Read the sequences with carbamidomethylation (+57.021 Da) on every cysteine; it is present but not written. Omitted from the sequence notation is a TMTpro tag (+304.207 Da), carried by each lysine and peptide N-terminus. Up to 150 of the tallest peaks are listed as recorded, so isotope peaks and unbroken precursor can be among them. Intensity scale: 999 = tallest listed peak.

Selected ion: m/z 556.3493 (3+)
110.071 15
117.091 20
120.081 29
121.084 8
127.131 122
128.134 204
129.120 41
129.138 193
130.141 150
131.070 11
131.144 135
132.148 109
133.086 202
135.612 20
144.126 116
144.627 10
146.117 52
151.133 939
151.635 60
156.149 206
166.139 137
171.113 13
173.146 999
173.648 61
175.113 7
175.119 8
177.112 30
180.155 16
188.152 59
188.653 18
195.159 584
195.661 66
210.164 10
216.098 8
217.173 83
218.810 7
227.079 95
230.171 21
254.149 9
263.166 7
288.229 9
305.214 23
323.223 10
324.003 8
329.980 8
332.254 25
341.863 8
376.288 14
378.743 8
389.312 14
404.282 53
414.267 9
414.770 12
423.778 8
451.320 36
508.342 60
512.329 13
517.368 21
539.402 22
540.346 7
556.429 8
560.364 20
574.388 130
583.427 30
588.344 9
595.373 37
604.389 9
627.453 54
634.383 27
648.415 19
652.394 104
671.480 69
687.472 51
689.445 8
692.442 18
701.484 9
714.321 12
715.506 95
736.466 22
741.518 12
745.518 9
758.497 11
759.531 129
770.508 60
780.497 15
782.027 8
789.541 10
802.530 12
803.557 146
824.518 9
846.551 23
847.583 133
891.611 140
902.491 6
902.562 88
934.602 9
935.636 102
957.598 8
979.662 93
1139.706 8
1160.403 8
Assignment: VIGLTGGIGSGK [90%]
PTMs: only the fixed ones; Chemical formula: C62[13C]14H133N15[15N]4O21; Calculated monoisotopic mass: 1666.0275 Da; Error: -0.8 ppm; Cleavages seen: 9 of 11; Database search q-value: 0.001; Residues the ladder does not order: T5-G7
Peak identities: 128.13 reporter, 129.14 reporter, 130.14 reporter, 131.14 reporter, 574.39 b3, 127.13 reporter, 132.15 reporter, 652.39 y4, 902.56 b7, 508.34 y2, 770.51 b5-H2O, 404.28 b1, 687.47 b4, 595.37 y3, 451.32 y1, 634.38 y4-H2O, 305.21 whole tag, 517.37 b2, 376.29 a1

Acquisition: Enzyme: trypsin. Spectra were acquired on Orbitrap Exploris 480. Multiply charged fragments may be listed at their singly charged m/z, since the data were charge-deconvoluted.